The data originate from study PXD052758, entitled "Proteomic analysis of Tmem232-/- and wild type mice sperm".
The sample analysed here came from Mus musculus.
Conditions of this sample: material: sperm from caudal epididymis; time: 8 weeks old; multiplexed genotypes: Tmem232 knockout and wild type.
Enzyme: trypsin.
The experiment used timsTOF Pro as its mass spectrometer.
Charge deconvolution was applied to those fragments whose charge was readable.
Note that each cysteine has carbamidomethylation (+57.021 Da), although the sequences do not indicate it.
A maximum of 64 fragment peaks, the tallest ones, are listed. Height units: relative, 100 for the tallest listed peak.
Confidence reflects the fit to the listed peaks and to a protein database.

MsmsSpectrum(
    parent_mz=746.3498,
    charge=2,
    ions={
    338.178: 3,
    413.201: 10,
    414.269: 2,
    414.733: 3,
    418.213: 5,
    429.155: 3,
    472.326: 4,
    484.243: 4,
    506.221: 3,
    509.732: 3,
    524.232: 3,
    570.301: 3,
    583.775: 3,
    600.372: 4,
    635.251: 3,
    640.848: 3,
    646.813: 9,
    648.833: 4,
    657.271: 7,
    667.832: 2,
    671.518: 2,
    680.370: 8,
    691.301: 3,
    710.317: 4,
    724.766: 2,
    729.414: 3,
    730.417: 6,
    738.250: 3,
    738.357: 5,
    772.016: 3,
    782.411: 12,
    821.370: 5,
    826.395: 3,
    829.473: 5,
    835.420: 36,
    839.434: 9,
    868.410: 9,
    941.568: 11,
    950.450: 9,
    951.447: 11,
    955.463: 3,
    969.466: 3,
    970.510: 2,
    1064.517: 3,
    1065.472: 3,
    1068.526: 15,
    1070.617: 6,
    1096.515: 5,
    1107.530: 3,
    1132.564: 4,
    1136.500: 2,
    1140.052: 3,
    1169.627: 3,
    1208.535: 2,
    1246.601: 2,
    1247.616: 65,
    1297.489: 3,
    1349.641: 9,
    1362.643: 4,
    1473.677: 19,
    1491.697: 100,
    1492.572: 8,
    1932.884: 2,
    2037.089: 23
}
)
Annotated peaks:
y10: 1247.616
y6: 835.420
y7 iso1: 951.447
int DPSI: 413.201
y7: 950.450
b6: 657.271
y6^2: 418.213
y11: 1362.643
y9-H2O: 1132.564
b5-H2O: 524.232
b4: 429.155
Best match: EDPSIDPFQCRK (0.75)
Neutral mass: 1490.685 Da